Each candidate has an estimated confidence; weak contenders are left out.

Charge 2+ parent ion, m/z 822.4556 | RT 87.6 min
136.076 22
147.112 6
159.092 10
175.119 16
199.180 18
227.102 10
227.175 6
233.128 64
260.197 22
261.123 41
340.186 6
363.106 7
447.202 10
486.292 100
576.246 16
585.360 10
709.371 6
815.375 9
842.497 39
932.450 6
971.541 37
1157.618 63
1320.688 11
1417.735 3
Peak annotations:
y4 486.292
int PY-CO 233.128
y10 1157.618
int PY 261.123
y8 842.497
y9 971.541
y2 260.197
imm Y 136.076
a2 199.180
int PYWE 576.246
y11 1320.688
imm W 159.092
y5 585.360
int PYW 447.202
int PE 227.102
b2 227.175
y12 2+ 709.371
int PEI 340.186
y1 147.112
y12 1417.735
Assignment: LLPYWEGTVVPEIK
Estimated probability: 99%
Mods: none; Chemical formula: C80H122N16O21; Calculated mass: 1642.8970 Da; Error: -0.2 ppm; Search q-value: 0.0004; Observed mass: 1642.897 Da; Order not shown by the fragments: G7-V9, P11-E12

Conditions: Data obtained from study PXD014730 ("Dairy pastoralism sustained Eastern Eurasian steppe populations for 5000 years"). Sample conditions: organism: Homo sapiens (ancient); material: dental calculus; extract: demineralized, SP3 protein extraction. For digestion, trypsin was used. Measured on Q Exactive.